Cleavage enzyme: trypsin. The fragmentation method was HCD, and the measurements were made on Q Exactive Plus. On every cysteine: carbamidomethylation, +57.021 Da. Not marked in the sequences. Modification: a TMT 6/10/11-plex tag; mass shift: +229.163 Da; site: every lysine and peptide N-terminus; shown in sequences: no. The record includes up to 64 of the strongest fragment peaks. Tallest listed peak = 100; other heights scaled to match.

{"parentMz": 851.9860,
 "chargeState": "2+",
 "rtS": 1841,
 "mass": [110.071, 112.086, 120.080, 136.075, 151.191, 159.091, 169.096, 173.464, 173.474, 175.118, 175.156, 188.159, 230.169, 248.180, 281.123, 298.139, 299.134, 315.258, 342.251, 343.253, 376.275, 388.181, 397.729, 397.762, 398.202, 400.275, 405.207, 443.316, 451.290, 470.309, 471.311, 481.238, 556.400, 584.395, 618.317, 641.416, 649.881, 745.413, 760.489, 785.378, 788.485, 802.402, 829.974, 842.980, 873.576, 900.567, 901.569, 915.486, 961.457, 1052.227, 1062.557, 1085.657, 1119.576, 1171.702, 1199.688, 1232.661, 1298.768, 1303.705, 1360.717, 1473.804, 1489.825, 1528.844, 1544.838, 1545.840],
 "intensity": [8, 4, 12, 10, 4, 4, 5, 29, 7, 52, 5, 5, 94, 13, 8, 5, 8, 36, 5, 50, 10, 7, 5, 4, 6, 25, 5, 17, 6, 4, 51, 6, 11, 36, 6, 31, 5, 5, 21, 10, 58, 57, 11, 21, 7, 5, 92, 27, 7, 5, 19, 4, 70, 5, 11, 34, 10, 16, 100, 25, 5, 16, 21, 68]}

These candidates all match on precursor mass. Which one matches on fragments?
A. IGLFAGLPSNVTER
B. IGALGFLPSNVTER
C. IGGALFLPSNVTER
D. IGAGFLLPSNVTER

B - IGALGFLPSNVTER. Series b and y, matched ions: 15 for A, 21 for B, 17 for C and 17 for D.

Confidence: 0.99
Peak annotations:
y13	1360.717
tag ion	230.169
b7	901.569
y10	1119.576
b6	788.485
y7	802.402
y1	175.118
b3	471.311
b1	343.253
b4	584.395
a1	315.258
y11	1232.661
b5	641.416
y8	915.486
b2	400.275
precursor-H2O 2+	842.980
a6	760.489
y9	1062.557
a3	443.316
y12	1303.705
b13	1528.844
imm F	120.080
a4	556.400
b10	1199.688
y7-NH3	785.378
b11	1298.768
internal PSN	299.134
internal PSN-H2O	281.123
y3-NH3	388.181
a7	873.576
internal PSNV	398.202
y5	618.317
y3	405.207
a10	1171.702
b9	1085.657
imm R-NH3	112.086